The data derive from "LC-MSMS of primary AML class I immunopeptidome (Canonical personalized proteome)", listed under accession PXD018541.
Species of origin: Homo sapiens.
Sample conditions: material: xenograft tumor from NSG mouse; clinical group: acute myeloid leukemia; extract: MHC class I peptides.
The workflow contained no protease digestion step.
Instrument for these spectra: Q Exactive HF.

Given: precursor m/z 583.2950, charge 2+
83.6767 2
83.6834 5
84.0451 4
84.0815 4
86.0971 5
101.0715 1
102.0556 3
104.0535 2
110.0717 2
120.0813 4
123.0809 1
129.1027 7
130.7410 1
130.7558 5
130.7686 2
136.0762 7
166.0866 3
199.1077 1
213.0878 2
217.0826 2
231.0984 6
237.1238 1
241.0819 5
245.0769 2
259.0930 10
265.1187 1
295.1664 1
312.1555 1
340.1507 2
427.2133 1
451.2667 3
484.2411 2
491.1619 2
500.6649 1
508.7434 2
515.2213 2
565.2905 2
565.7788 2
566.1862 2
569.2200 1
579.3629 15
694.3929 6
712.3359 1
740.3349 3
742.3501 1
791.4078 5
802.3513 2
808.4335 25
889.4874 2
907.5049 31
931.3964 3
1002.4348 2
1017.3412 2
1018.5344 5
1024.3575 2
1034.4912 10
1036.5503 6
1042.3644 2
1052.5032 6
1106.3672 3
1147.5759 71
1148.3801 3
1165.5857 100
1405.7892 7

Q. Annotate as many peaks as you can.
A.
295.1664  y2 +YL
451.2667  y3 +R
579.3629  y4 +K
694.3929  y5 +D
808.4335  y6 +N
907.5049  y7 +V
1036.5503  y8 +E
259.0930  b2 +EE
1034.4912  b8
791.4078  y6-NH3
889.4874  y7-H2O
1018.5344  y8-H2O
241.0819  b2-H2O
340.1507  b3-H2O
569.2200  b5-H2O
427.2133  b7-H2O^2
508.7434  b8-H2O^2
102.0556  a1
231.0984  a2
1165.5857  p
84.0451  imm E-H2O
84.0815  imm K-NH3
86.0971  imm L/I
136.0762  imm Y

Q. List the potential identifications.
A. EEVNDKRYL
Conf.: secure, 99%

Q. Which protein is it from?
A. Polycomb complex protein BMI-1 (BMI1, P35226), residues 156 to 164.

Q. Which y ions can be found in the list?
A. y2, y3, y4, y5, y6, y7 and y8.

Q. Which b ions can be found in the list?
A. b2 and b8.

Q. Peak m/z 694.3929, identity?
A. m/z 694.3929 corresponds to y5, i.e. the last 5 residues (DKRYL), charge 1+.